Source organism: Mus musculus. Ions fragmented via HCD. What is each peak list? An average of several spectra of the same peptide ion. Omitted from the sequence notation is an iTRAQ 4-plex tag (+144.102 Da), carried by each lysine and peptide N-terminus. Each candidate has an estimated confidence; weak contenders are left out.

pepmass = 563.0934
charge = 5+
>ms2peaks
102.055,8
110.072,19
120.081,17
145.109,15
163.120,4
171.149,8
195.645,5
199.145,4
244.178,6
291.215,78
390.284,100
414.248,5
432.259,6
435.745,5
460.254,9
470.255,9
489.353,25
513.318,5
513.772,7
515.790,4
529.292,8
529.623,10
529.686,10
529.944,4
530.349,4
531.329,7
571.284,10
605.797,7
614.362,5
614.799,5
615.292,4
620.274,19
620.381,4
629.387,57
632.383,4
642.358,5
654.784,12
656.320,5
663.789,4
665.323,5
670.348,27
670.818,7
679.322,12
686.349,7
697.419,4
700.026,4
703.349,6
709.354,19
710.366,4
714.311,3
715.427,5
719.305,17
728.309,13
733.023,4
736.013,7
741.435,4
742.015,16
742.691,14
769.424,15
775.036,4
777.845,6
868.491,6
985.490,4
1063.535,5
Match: VSTVTTHS(+79.97)SDSEVPSRVTEVVVK, likely, 65%; VSTVTT(+79.97)HSSDSEVPSRVTEVVVK, long shot, 15%; VSTVTTHSS(+79.97)DSEVPSRVTEVVVK, long shot, 10%; VSTVT(+79.97)THSSDSEVPSRVTEVVVK, long shot, 5%
Source protein: Clusterin (Clu, Q06890); Taxon: Mus musculus
Peak identities (top candidate): {"102.06": "imm E", "110.07": "imm H", "145.11": "whole tag", "171.15": "int. VV-CO", "195.65": "y2++", "199.15": "int. VV", "244.18": "b1", "291.22": "y1", "390.28": "y2", "414.25": "b3-H2O", "432.26": "b3", "435.75": "b7++", "470.26": "b8-H3PO4++", "489.35": "y3", "513.32": "b4-H2O", "513.77": "b9-H3PO4++", "531.33": "b4", "571.28": "b10-H3PO4++", "614.36": "b5-H2O", "614.80": "b11-H3PO4++", "615.29": "b11-H3PO4++ M+1", "620.27": "b10++", "620.38": "y10-H2O++", "629.39": "y10++", "654.78": "b11-H2O++", "663.79": "b11++", "665.32": "b17+++", "670.35": "int. PSRVTE", "679.32": "b12-H3PO4++", "719.31": "b12-H2O++", "728.31": "b12++", "742.02": "b19+++", "775.04": "b20+++", "777.85": "b13++", "1063.54": "b19-H3PO4++"}